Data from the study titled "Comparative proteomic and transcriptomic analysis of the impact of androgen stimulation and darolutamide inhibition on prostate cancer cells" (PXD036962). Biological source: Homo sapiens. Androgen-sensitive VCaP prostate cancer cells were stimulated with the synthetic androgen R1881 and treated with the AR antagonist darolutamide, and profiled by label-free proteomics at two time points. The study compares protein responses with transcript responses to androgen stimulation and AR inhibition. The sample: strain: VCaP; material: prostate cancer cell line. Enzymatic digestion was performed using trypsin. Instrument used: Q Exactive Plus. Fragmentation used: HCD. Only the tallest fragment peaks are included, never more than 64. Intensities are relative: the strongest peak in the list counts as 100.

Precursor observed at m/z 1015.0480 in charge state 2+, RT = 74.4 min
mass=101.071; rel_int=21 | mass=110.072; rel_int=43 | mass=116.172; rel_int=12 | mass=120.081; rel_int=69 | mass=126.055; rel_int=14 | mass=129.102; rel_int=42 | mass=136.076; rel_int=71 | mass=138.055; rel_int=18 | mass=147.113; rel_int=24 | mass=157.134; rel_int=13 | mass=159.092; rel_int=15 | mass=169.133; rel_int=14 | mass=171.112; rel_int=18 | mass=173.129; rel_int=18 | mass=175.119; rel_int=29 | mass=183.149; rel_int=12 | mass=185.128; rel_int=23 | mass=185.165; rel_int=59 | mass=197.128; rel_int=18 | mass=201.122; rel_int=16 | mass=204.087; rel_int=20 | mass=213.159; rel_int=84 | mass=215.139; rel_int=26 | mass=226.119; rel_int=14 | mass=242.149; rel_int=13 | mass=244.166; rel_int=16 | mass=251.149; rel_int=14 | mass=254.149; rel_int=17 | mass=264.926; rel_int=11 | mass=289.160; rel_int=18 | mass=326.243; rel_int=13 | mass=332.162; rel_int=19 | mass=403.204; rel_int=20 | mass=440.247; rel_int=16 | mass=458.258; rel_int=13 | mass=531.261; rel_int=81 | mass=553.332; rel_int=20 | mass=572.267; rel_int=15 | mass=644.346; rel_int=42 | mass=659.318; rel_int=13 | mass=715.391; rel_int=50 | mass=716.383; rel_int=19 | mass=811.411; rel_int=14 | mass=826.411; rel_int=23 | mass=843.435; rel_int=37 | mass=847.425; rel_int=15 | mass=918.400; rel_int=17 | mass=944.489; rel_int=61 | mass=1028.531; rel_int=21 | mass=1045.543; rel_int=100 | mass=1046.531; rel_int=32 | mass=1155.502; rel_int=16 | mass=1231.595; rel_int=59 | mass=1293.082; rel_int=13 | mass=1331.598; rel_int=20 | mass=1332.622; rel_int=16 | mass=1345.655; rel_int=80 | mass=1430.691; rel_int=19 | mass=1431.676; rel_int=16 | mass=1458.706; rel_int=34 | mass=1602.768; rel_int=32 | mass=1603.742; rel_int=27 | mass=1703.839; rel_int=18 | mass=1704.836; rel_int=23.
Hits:
- VLITGSLNWTTQAIQNNR 0.99
Calculated monoisotopic mass: 2028.0752 Da
Precursor mass error: +3.1 ppm
Backbone bonds with an ion: 11 of 17
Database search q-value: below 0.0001
Protein match: Mitochondrial cardiolipin hydrolase (PLD6, Q8N2A8)
Neutral mass: 2028.081 Da
Ions assigned: 101.071 is Q immonium | 157.134 is internal-AI-CO | 159.092 is W immonium | 173.129 is internal-SL-CO | 175.119 is y1+ | 185.128 is internal-AI | 185.165 is a2+ | 197.128 is internal-IT-H2O | 201.122 is internal-SL | 213.159 is b2+ | 215.139 is internal-IT | 242.149 is internal-IQ | 289.160 is y2+ | 326.243 is b3+ | 403.204 is y3+ | 531.261 is y4+ | 553.332 is b6-H2O+ | 644.346 is y5+ | 826.411 is y7-NH3+ | 843.435 is y7+ | 944.489 is y8+ | 1045.543 is y9+ | 1345.655 is y11+ | 1703.839 is y15+ | 1704.836 is y15+ isotope